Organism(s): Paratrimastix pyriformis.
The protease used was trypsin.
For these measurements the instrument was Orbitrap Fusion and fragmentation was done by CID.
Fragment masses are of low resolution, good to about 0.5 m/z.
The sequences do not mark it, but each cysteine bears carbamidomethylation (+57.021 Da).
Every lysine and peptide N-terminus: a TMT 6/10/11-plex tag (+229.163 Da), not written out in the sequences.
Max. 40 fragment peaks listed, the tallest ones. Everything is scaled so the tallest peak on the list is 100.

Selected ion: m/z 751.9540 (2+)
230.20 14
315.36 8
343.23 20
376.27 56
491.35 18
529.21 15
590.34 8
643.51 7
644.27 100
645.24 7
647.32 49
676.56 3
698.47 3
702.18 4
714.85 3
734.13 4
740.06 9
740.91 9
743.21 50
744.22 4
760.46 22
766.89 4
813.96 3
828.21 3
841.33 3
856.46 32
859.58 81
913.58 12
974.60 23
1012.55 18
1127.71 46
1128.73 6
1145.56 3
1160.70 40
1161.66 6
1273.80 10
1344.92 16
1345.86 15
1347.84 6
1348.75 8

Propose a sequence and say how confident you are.
IWDVLGVDK (0.99)

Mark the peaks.
y1 +K = 376.27 | y2 +D = 491.35 | y3 +V = 590.34 | y4 +G = 647.32 | y5 +L = 760.46 | y6 +V = 859.58 | y7 +D = 974.60 | y8 +W = 1160.70 | b1 +I = 343.23 | b2 +W = 529.21 | b3 +D = 644.27 | b5 +VL = 856.46 | b6 +G = 913.58 | b7 +V = 1012.55 | b8 +D = 1127.71 | y6-H2O = 841.33 | a1 or y4-H2O++ = 315.36 | prec-H2O++ = 743.21 | b3 M+1 = 645.24 | b8 M+1 = 1128.73 | y8 M+1 = 1161.66

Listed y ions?
y1, y2, y3, y4, y5, y6, y7 and y8.